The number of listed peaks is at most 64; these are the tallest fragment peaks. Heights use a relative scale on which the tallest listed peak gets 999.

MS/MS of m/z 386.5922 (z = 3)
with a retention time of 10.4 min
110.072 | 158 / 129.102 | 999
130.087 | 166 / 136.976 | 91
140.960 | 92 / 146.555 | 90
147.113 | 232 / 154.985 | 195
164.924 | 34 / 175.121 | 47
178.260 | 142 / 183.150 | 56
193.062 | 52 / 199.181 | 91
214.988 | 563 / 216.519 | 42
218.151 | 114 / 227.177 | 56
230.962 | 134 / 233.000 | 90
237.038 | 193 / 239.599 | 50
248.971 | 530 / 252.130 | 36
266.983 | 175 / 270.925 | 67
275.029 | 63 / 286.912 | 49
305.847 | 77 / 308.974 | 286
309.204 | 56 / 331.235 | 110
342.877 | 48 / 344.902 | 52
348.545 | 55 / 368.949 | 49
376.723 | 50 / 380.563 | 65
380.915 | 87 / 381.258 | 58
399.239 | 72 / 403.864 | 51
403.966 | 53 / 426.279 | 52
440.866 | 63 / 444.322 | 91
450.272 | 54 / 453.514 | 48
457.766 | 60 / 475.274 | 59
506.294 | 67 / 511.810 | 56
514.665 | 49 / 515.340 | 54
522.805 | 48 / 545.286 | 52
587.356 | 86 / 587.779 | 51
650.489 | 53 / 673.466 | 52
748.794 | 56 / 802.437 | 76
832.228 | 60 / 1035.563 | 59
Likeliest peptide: KVKETKILAK - fairly confident, 90%
Chemical formula: C53H100N14O14 | Theoretical neutral mass: 1156.7543 Da | Mass error: +0.4 ppm | Matched intensity: 27% | Backbone bonds with an ion: 6 of 9 | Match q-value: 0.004 | Species: Homo sapiens
Annotation:
110.072 | 158 (?) / 129.102 | 999 (y1-H2O)
130.087 | 166 (y1-NH3) / 136.976 | 91 (?)
140.960 | 92 (?) / 146.555 | 90 (?)
147.113 | 232 (y1) / 154.985 | 195 (?)
164.924 | 34 (?) / 175.121 | 47 (?)
178.260 | 142 (?) / 183.150 | 56 (?)
193.062 | 52 (?) / 199.181 | 91 (?)
214.988 | 563 (?) / 216.519 | 42 (?)
218.151 | 114 (y2) / 227.177 | 56 (?)
230.962 | 134 (?) / 233.000 | 90 (?)
237.038 | 193 (?) / 239.599 | 50 (?)
248.971 | 530 (?) / 252.130 | 36 (?)
266.983 | 175 (?) / 270.925 | 67 (?)
275.029 | 63 (?) / 286.912 | 49 (?)
305.847 | 77 (?) / 308.974 | 286 (?)
309.204 | 56 (?) / 331.235 | 110 (y3)
342.877 | 48 (?) / 344.902 | 52 (?)
348.545 | 55 (?) / 368.949 | 49 (?)
376.723 | 50 (?) / 380.563 | 65 (?)
380.915 | 87 (precursor-NH3^3+) / 381.258 | 58 (?)
399.239 | 72 (?) / 403.864 | 51 (?)
403.966 | 53 (?) / 426.279 | 52 (?)
440.866 | 63 (?) / 444.322 | 91 (y4)
450.272 | 54 (?) / 453.514 | 48 (?)
457.766 | 60 (?) / 475.274 | 59 (?)
506.294 | 67 (?) / 511.810 | 56 (?)
514.665 | 49 (?) / 515.340 | 54 (y9^2+)
522.805 | 48 (?) / 545.286 | 52 (?)
587.356 | 86 (?) / 587.779 | 51 (?)
650.489 | 53 (?) / 673.466 | 52 (y6)
748.794 | 56 (?) / 802.437 | 76 (?)
832.228 | 60 (?) / 1035.563 | 59 (?)

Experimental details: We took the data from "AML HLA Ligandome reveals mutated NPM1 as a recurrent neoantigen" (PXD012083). Sample organism: Homo sapiens. Sample details: clinical group: acute myeloid leukemia; extract: HLA-bound peptides (immunoprecipitation). Digestion: none; peptides measured without protease treatment. Peptide fragmentation: HCD.